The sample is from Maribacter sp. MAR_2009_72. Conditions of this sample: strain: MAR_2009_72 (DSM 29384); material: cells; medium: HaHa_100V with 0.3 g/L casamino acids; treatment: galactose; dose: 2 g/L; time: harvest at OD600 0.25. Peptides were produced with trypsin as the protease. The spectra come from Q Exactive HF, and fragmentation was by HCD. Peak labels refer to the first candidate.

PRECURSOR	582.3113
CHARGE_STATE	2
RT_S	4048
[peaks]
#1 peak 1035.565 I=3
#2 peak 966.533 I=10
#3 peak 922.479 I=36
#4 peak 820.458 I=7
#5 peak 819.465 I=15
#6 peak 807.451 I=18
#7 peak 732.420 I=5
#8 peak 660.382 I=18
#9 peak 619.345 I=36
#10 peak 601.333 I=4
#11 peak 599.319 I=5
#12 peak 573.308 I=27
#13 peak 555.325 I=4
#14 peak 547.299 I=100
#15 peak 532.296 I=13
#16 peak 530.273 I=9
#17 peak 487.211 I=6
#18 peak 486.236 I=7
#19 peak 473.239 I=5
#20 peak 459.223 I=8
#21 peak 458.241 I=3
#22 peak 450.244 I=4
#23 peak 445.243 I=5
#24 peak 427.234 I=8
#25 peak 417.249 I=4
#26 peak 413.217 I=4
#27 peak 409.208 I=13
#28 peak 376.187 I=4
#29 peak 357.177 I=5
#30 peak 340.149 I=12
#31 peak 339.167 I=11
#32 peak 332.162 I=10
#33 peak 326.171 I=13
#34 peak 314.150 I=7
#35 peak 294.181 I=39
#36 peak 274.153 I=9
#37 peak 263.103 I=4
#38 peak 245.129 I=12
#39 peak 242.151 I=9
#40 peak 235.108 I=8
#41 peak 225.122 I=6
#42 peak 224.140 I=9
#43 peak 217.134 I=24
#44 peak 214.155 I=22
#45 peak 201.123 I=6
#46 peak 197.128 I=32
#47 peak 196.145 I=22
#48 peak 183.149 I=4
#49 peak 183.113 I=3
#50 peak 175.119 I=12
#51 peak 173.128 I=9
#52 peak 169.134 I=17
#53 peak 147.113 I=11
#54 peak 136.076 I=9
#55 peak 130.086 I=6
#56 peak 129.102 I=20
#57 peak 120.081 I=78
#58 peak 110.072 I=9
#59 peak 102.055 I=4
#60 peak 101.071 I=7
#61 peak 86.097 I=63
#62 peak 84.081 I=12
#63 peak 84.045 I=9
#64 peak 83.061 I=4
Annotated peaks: 175.119 is y1 +R; 450.244 is y4 +GFA; 547.299 is y5 +P; 274.153 is y5++; 660.382 is y6 +L; 807.451 is y7 +F; 922.479 is y8 +D; 1035.565 is y9 +L; 242.151 is b2 +QL; 357.177 is b3 +D; 530.273 is y5-NH3; 224.140 is b2-H2O; 225.122 is b2-NH3; 339.167 is b3-H2O; 340.149 is b3-NH3; 486.236 is b4-H2O; 599.319 is b5-H2O; 101.071 is a1; 214.155 is a2; 573.308 is p-H2O++; 235.108 is DF-CO internal; 263.103 is DF internal; 376.187 is LDF internal; 473.239 is DFLP internal; 84.045 is imm(Q-NH3); 86.097 is imm(L/I); 120.081 is imm(F)
Interpretation: QLDFLPGFAR, probability 90%
Formula: C55H82N14O14
Calculated mass: 1162.6135 Da
Precursor mass error: -4.7 ppm
Explained intensity: 54%
Bond coverage: 7 of 9
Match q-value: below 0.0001
Neutral mass: 1162.608 Da
Stretches of unproven order: G7-A9